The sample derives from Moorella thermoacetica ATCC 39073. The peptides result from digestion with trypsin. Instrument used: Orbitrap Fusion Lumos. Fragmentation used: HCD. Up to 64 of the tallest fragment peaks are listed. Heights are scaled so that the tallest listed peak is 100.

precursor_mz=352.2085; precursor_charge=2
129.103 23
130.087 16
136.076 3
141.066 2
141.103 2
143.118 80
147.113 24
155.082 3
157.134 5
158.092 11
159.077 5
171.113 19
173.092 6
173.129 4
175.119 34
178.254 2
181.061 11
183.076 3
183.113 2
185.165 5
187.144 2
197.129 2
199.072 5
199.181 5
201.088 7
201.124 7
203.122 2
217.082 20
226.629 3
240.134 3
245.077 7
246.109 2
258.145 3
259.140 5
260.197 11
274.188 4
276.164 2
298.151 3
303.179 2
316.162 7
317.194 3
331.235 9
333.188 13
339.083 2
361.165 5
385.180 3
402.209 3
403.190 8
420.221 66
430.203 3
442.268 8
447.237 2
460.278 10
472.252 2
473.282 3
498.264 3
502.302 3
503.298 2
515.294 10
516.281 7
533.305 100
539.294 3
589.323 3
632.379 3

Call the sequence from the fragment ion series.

A neutral mass of 702.402 Da follows from the precursor at m/z 352.2085 with charge 2+.

In the y series, reading runs from the C-terminus and begins at water plus a proton (19.018):
y1 175.119: +156.101 = R
y2 276.164: +101.045 = T
y3 333.188: +57.024 = G
y4 420.221: +87.033 = S
y5 533.305: +113.084 = L/I
y6 632.379: +99.074 = V
What is left from the last y ion to MH+: 71.03 = A

Peptide: AVLSGTR | calculated mass: 702.402 Da. These steps cannot tell L from I.

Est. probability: 99%
Annotated peaks: 141.066: GT-H2O internal, 143.118: a2, 158.092: y1-NH3, 159.077: GT internal, 171.113: b2, 173.129: LS-CO internal, 175.119: y1, 183.113: LS-H2O internal, 201.124: LS internal, 240.134: LSG-H2O internal, 246.109: SGT internal, 258.145: LSG internal, 259.140: y2-NH3, 276.164: y2, 316.162: y3-NH3, 333.188: y3, 402.209: y4-H2O, 403.190: y4-NH3, 420.221: y4, 515.294: y5-H2O, 516.281: y5-NH3, 533.305: y5, 632.379: y6